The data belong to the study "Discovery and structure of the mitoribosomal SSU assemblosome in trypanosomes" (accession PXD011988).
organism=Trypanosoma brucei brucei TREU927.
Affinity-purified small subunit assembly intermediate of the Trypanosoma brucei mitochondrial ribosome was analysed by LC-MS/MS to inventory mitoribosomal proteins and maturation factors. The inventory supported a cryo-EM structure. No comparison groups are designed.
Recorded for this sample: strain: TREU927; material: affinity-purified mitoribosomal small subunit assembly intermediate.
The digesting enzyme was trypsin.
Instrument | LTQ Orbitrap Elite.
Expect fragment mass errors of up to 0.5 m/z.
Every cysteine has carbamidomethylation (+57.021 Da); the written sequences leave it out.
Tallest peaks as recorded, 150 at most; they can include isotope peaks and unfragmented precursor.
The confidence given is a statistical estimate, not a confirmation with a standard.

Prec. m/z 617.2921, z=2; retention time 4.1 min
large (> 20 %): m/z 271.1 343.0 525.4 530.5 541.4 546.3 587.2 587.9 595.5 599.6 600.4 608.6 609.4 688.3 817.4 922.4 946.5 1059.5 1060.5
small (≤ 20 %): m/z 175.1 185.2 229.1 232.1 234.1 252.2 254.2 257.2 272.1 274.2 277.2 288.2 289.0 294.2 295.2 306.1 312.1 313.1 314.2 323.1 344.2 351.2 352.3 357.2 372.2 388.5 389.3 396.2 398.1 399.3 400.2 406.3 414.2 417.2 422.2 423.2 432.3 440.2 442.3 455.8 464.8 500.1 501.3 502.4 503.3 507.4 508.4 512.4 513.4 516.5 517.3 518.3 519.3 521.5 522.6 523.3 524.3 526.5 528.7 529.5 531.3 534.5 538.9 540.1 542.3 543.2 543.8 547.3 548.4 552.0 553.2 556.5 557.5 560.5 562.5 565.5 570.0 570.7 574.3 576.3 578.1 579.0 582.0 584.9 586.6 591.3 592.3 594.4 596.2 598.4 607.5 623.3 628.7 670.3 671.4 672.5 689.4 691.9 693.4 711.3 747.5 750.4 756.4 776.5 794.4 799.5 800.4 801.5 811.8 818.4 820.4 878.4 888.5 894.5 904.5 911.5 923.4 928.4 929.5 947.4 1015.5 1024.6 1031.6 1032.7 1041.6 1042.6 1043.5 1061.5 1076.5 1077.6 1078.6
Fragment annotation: 175.1 -> y1, 288.2 -> b2, 294.2 -> y2-H2O, 295.2 -> y2-NH3, 312.1 -> y2, 400.2 -> b3-NH3, 417.2 -> b3, 422.2 -> y3-H2O, 440.2 -> y3, 523.3 -> y4-H2O, 530.5 -> b8++, 541.4 -> y4, 542.3 -> y4 13C, 546.3 -> b4, 547.3 -> b4 13C, 552.0 -> y8++, 608.6 -> p-H2O++, 671.4 -> y5-NH3, 672.5 -> y5-NH3 13C, 688.3 -> y5, 689.4 -> y5 13C, 693.4 -> b5, 794.4 -> b6, 800.4 -> y6-NH3, 801.5 -> y6-NH3 13C, 817.4 -> y6, 818.4 -> y6 13C, 904.5 -> b7-H2O, 922.4 -> b7, 928.4 -> y7-H2O, 946.5 -> y7, 947.4 -> y7 13C, 1041.6 -> b8-H2O, 1059.5 -> b8, 1060.5 -> b8 13C
Candidate peptides:
1) MREEFTQHR (firm)
Molecular formula: C51H80N18O16S
Monoisotopic mass: 1232.5720 Da
Error: -1.9 ppm
Matched intensity: 39%
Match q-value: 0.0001
Source protein: Uncharacterized protein (30M24.380, Q586P5)
Protein's organism: Trypanosoma brucei
Stretches of unproven order: none